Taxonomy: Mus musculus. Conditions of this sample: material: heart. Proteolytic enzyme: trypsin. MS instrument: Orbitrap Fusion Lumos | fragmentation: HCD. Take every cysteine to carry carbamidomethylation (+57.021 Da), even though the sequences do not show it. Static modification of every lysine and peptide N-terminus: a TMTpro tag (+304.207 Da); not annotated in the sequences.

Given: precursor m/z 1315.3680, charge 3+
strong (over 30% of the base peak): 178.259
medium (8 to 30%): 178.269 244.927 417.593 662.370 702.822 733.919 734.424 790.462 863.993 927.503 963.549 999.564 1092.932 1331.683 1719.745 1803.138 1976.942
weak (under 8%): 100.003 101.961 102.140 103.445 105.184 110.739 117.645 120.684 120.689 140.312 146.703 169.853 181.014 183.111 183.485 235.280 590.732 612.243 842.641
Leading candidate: LEDKVSGELFAQAPVEQYPGIAVETVTDSSR
Conf.: weak, 60%
Could also be: none
Neutral mass: 3943.082 Da
Interpreted peaks:
- b3+, 662.370
- b8++, 733.919
- b8++ isotope, 734.424
- b9++, 790.462
- b10++, 863.993
- b12++, 963.549
- y13+, 1331.683